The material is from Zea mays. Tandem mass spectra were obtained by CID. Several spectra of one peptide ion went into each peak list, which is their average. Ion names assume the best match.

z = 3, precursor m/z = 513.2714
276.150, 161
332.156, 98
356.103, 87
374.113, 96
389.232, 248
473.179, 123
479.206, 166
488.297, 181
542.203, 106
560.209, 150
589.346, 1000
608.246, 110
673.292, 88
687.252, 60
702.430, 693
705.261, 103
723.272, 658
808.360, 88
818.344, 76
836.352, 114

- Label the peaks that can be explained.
  y2 +EK 276.150
y3 +I 389.232
y4 +V 488.297
y5 +T 589.346
y6 +I 702.430
b4 479.206
b5 +E 608.246
b6 +D 723.272
b7 +I 836.352
b3-H2O 332.156
b6-H2O 705.261
b7-H2O 818.344
a7 808.360
internal-EED-H2O 356.103
internal-EED 374.113
internal-VEED 473.179

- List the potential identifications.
  YSVEEDIITVIEK (confidence 99%)

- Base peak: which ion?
  The ion y5 accounts for m/z 589.346: the last 5 residues (TVIEK), charge 1+.